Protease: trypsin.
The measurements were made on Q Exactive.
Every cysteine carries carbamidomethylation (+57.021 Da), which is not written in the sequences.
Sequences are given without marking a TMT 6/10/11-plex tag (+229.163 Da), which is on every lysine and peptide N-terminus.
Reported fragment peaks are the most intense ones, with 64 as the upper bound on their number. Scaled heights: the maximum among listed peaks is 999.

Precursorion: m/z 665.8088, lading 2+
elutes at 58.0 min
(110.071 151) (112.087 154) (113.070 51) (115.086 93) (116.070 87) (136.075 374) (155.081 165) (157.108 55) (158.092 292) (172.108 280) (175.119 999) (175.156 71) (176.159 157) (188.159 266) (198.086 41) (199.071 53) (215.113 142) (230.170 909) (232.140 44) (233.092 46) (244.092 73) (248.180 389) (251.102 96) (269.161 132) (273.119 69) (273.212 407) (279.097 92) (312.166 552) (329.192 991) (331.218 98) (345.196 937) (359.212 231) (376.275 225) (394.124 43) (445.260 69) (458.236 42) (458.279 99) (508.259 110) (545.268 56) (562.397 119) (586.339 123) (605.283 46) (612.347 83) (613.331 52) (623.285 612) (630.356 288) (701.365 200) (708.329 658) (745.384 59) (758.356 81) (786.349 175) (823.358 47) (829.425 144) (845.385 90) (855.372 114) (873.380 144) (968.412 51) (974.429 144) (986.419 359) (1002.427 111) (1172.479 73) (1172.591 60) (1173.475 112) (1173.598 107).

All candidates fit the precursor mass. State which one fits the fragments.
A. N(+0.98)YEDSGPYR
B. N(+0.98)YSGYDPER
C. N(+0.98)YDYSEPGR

Option C.

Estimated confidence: secure, 99%
Ions assigned: y1 (175.119); y2 (232.140); y3 (329.192); y4 (458.236); y5 (545.268); y6 (708.329); y7 (823.358); y8 (986.419); b1 (345.196); b2 (508.259); b3 (623.285); b4 (786.349); b5 (873.380); b6 (1002.427); y1-H2O (157.108); y1-NH3 (158.092); y2-NH3 (215.113); y3-NH3 (312.166); y8-H2O (968.412); b5-H2O (855.372); a4 (758.356); a5 (845.385); a6 (974.429); int(PG) (155.081); int(YS-H2O) (233.092); int(YS) (251.102); int(YD) (279.097); Imm-R-NH3 (112.087); Imm-Y (136.075); tag ion (230.170)